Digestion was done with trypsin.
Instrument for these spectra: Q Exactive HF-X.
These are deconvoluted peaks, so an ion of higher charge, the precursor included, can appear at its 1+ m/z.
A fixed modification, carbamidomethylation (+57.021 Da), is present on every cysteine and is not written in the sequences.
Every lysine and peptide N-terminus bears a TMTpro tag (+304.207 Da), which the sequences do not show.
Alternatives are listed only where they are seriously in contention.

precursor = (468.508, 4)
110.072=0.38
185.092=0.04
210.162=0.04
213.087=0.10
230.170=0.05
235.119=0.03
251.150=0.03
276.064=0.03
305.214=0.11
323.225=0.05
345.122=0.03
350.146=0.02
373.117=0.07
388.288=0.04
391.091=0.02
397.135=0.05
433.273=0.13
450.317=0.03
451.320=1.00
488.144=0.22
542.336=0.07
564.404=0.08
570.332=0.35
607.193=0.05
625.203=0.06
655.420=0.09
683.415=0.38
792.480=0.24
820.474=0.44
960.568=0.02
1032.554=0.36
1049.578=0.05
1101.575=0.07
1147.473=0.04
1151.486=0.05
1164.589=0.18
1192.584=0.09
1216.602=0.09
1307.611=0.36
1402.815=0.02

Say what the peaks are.
451.320: y1 +K
564.404: y2 +I
433.273: b1 +Q
570.332: b2 +H
683.415: b3 +I
820.474: b4 +H
1032.554: b6 +PD
1192.584: b7 +C
1307.611: b8 +D
542.336: a2
655.420: a3
792.480: a4
1164.589: a7
185.092: internal PD-28
213.087: internal PD
235.119: internal HP
251.150: internal HI
276.064: internal DC
350.146: internal HPD
373.117: internal PDC
391.091: internal DCD
488.144: internal PDCD
110.072: imm(H)
305.214: cleaved tag

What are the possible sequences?
QHIHPDCDIK
Assignment confidence: secure, 99%

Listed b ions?
b1, b2, b3, b4, b6, b7 and b8.